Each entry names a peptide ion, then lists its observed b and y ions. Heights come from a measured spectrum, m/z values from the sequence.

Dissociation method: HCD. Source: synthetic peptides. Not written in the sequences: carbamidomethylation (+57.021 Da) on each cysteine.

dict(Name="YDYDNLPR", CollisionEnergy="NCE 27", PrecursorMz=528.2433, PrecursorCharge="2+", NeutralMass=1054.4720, msms={
    777.39: (100, "y6"),
    279.10: (52, "b2"),
    892.42: (52, "y7"),
    614.33: (41, "y5"),
    272.17: (37, "y2"),
    499.30: (32, "y4"),
    385.26: (10, "y3"),
    389.20: (9, "y6^2+"),
    175.12: (4, "y1"),
    557.19: (3, "b4"),
    442.16: (2, "b3"),
    784.31: (2, "b6")
})

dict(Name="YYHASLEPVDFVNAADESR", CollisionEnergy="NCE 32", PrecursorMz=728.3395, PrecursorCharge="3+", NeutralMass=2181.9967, msms={
    762.34: (100, "y7"),
    864.39: (62, "b7"),
    577.26: (46, "y5"),
    648.29: (34, "y6"),
    861.41: (27, "y8"),
    391.19: (25, "y3"),
    1175.54: (23, "b10"),
    1123.50: (21, "y10"),
    262.15: (20, "y2"),
    481.22: (20, "b8^2+"),
    506.22: (20, "y4"),
    464.19: (17, "b3"),
    535.23: (12, "b4"),
    735.35: (12, "b6"),
    622.26: (10, "b5"),
    1008.47: (10, "y9"),
    588.27: (9, "b10^2+"),
    1322.61: (9, "b11"),
    175.12: (8, "y1"),
    661.81: (6, "b11^2+"),
    1060.51: (5, "b9"),
    530.76: (3, "b9^2+"),
    432.70: (2, "b7^2+"),
    660.31: (2, "y12^2+"),
    961.44: (2, "b8"),
    1222.57: (2, "y11"),
    381.67: (1, "y7^2+"),
    1010.47: (1, "y18^2+"),
    1319.62: (1, "y12")
})

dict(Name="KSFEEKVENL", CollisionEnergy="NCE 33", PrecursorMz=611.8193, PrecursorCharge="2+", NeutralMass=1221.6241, msms={
    621.29: (100, "b5"),
    977.49: (88, "b8"),
    749.38: (76, "b6"),
    246.14: (71, "y2"),
    1094.54: (65, "y9"),
    1007.50: (59, "y8"),
    848.45: (53, "b7"),
    860.44: (53, "y7"),
    216.13: (47, "b2"),
    546.27: (47, "b9^2+"),
    489.25: (41, "b8^2+"),
    602.35: (41, "y5"),
    731.39: (41, "y6"),
    132.10: (29, "y1"),
    492.25: (29, "b4"),
    363.20: (18, "b3"),
    1091.54: (18, "b9"),
    375.19: (12, "y3"),
    424.73: (12, "b7^2+")
})

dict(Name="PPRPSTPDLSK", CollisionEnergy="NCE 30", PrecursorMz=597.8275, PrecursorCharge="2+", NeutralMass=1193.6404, msms={
    848.43: (100, "b8"),
    234.14: (46, "y2"),
    961.51: (41, "b9"),
    347.23: (30, "y3"),
    1048.54: (29, "b10"),
    147.11: (28, "y1"),
    636.35: (25, "b6"),
    559.31: (14, "y5"),
    524.77: (9, "b10^2+"),
    424.72: (8, "b8^2+"),
    481.26: (6, "b9^2+"),
    844.44: (4, "y8"),
    535.30: (2, "b5"),
    660.36: (2, "y6"),
    195.11: (1, "b2")
})

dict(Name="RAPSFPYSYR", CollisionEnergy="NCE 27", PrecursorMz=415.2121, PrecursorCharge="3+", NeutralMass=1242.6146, msms={
    412.23: (100, "b4"),
    685.33: (100, "y5"),
    559.30: (94, "b5"),
    343.17: (90, "y5^2+"),
    588.28: (82, "y4"),
    425.21: (59, "y3"),
    175.12: (11, "y1"),
    228.15: (6, "b2"),
    338.18: (5, "y2"),
    328.68: (1, "b6^2+"),
    416.70: (1, "y6^2+")
})

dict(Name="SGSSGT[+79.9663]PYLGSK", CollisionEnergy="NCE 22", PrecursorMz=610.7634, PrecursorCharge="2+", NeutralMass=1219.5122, msms={
    538.74: (100, "y10^2+"),
    664.37: (64, "y6"),
    989.43: (36, "y9"),
    291.17: (30, "y3"),
    902.40: (30, "y8"),
    495.22: (24, "y9^2+"),
    232.09: (22, "b3"),
    404.25: (16, "y4"),
    845.38: (15, "y7"),
    147.11: (14, "y1"),
    145.06: (13, "b2"),
    567.25: (12, "y11^2+"),
    1076.47: (11, "y10"),
    319.12: (8, "b4"),
    234.14: (7, "y2"),
    376.15: (5, "b5"),
    557.16: (5, "b6")
})

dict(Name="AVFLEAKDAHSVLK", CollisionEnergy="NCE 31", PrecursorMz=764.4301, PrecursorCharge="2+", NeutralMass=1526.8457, msms={
    318.18: (100, "b3"),
    679.38: (95, "y12^2+"),
    968.55: (61, "y9"),
    1097.59: (57, "y10"),
    585.30: (48, "b11^2+"),
    171.11: (46, "b2"),
    769.42: (40, "y7"),
    260.20: (37, "y2"),
    605.84: (34, "y11^2+"),
    897.52: (33, "y8"),
    654.39: (28, "y6"),
    446.30: (25, "y4"),
    1210.68: (25, "y11"),
    147.11: (24, "y1"),
    431.27: (21, "b4"),
    541.79: (17, "b10^2+"),
    634.84: (17, "b12^2+"),
    1357.75: (17, "y12"),
    583.36: (16, "y5"),
    549.30: (14, "y10^2+"),
    560.31: (14, "b5"),
    691.38: (14, "b13^2+"),
    728.91: (13, "y13^2+"),
    874.47: (13, "b8"),
    1082.56: (12, "b10"),
    359.27: (11, "y3"),
    1268.66: (11, "b12"),
    945.50: (9, "b9"),
    631.34: (7, "b6"),
    1169.59: (7, "b11"),
    484.78: (6, "y9^2+"),
    1381.75: (4, "b13")
})

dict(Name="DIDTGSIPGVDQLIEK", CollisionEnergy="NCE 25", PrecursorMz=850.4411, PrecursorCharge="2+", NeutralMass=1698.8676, msms={
    998.55: (100, "y9"),
    589.25: (10, "b6"),
    702.33: (9, "b7"),
    1111.64: (5, "y10"),
    1255.69: (5, "y12"),
    445.19: (4, "b4"),
    344.15: (3, "b3"),
    502.21: (3, "b5"),
    745.41: (3, "y6"),
    1198.67: (3, "y11"),
    229.12: (2, "b2"),
    276.16: (2, "y2"),
    499.78: (2, "y9^2+"),
    630.38: (2, "y5"),
    901.50: (2, "y8"),
    389.24: (1, "y3"),
    1356.74: (1, "y13")
})

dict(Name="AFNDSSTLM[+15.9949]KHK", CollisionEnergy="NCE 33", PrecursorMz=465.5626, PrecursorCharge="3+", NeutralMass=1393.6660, msms={
    588.79: (100, "y10^2+"),
    284.17: (49, "y2"),
    531.77: (41, "y9^2+"),
    219.11: (40, "b2"),
    474.25: (38, "y8^2+"),
    147.11: (33, "y1"),
    662.32: (24, "y11^2+"),
    559.30: (22, "y4"),
    860.47: (22, "y7"),
    947.50: (22, "y8"),
    672.39: (17, "y5"),
    773.43: (16, "y6"),
    412.27: (12, "y3"),
    430.74: (11, "y7^2+"),
    387.22: (7, "y6^2+"),
    1062.52: (7, "y9"),
    336.70: (2, "y5^2+"),
    448.18: (2, "b4")
})

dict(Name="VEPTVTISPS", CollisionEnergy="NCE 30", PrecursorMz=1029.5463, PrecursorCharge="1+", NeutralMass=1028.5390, msms={
    203.10: (100, "y2"),
    627.33: (59, "b6"),
    290.13: (58, "y3"),
    427.22: (53, "b4"),
    704.38: (44, "y7"),
    229.12: (43, "b2"),
    526.29: (40, "b5"),
    740.42: (37, "b7"),
    801.44: (31, "y8"),
    827.45: (31, "b8"),
    504.27: (14, "y5")
})

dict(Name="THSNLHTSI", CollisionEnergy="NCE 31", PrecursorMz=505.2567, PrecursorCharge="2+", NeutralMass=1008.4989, msms={
    239.11: (100, "b2"),
    553.27: (64, "b5"),
    110.07: (42, "immonium H"),
    771.40: (41, "y7"),
    345.67: (36, "b6^2+"),
    219.13: (22, "y2"),
    396.19: (20, "b7^2+"),
    454.73: (20, "y8^2+"),
    439.71: (18, "b8^2+"),
    457.24: (15, "y4"),
    132.10: (13, "y1"),
    690.33: (10, "b6")
})

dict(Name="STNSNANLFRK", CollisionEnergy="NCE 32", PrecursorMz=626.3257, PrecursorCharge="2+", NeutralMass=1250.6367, msms={
    862.49: (100, "y7"),
    1063.56: (97, "y9"),
    949.52: (95, "y8"),
    532.29: (92, "y9^2+"),
    748.45: (88, "y6"),
    677.41: (78, "y5"),
    189.09: (60, "b2"),
    582.81: (43, "y10^2+"),
    450.28: (35, "y3"),
    563.37: (34, "y4"),
    303.21: (31, "y2"),
    147.11: (29, "y1"),
    475.26: (23, "y8^2+"),
    390.16: (14, "b4"),
    303.13: (12, "b3"),
    1105.54: (11, "b10"),
    431.75: (9, "y7^2+"),
    575.24: (9, "b6")
})

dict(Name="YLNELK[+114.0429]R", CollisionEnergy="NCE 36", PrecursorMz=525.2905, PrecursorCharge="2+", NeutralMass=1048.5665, msms={
    773.43: (100, "y5"),
    175.12: (61, "y1"),
    659.38: (19, "y4"),
    530.34: (18, "y3"),
    886.51: (18, "y6"),
    277.15: (11, "b2"),
    417.26: (11, "y2")
})